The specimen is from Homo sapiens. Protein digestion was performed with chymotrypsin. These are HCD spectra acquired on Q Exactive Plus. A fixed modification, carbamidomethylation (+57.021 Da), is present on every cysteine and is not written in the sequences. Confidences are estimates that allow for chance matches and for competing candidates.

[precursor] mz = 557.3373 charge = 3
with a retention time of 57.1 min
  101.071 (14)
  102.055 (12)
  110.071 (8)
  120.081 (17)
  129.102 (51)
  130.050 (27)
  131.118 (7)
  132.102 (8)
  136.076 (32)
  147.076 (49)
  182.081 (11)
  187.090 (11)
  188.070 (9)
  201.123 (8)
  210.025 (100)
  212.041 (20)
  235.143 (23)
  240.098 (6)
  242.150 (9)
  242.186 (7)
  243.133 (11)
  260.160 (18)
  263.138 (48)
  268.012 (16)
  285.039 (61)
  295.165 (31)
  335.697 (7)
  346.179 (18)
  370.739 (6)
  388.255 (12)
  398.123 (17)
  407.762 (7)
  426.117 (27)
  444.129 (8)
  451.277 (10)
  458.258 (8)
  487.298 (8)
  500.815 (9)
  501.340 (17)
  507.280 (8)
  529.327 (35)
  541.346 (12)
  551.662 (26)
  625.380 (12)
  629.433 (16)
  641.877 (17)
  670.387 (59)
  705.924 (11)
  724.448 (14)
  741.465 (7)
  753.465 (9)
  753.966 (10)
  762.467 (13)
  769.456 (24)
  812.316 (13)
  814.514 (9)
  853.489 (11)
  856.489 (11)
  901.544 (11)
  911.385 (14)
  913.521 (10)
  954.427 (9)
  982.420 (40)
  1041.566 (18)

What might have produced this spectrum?
GTRIIEVSGQKIKLQ (confidence 99%)

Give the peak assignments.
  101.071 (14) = imm Q
  102.055 (12) = imm E
  110.071 (8) = ?
  120.081 (17) = ?
  129.102 (51) = ?
  130.050 (27) = y1-NH3
  131.118 (7) = ?
  132.102 (8) = ?
  136.076 (32) = ?
  147.076 (49) = y1
  182.081 (11) = ?
  187.090 (11) = ?
  188.070 (9) = ?
  201.123 (8) = ?
  210.025 (100) = ?
  212.041 (20) = ?
  235.143 (23) = ?
  240.098 (6) = ?
  242.150 (9) = y2-H2O
  242.186 (7) = ?
  243.133 (11) = y2-NH3
  260.160 (18) = y2
  263.138 (48) = ?
  268.012 (16) = ?
  285.039 (61) = ?
  295.165 (31) = ?
  335.697 (7) = b6++
  346.179 (18) = ?
  370.739 (6) = y6-NH3++
  388.255 (12) = y3
  398.123 (17) = ?
  407.762 (7) = y7++
  426.117 (27) = ?
  444.129 (8) = ?
  451.277 (10) = y8++
  458.258 (8) = ?
  487.298 (8) = ?
  500.815 (9) = y9++
  501.340 (17) = y4
  507.280 (8) = ?
  529.327 (35) = ?
  541.346 (12) = b5
  551.662 (26) = parent-NH3+++
  625.380 (12) = ?
  629.433 (16) = y5
  641.877 (17) = b12++
  670.387 (59) = b6
  705.924 (11) = b13++
  724.448 (14) = ?
  741.465 (7) = a7
  753.465 (9) = b14-H2O++
  753.966 (10) = b14-H2O++ isotope
  762.467 (13) = b14++
  769.456 (24) = b7
  812.316 (13) = ?
  814.514 (9) = y7
  853.489 (11) = ?
  856.489 (11) = b8
  901.544 (11) = y8
  911.385 (14) = ?
  913.521 (10) = ?
  954.427 (9) = ?
  982.420 (40) = ?
  1041.566 (18) = b10

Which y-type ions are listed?
y1, y2, y3, y4, y5, y7, y8 and y9.

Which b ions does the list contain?
b5, b6, b7, b8, b10, b12, b13 and b14.

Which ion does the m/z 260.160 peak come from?
You are looking at y2 at m/z 260.160, which corresponds to the last 2 residues (LQ), charge 1+.

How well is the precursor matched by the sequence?
The calculated m/z comes out at 557.3368, for an error of +0.8 ppm.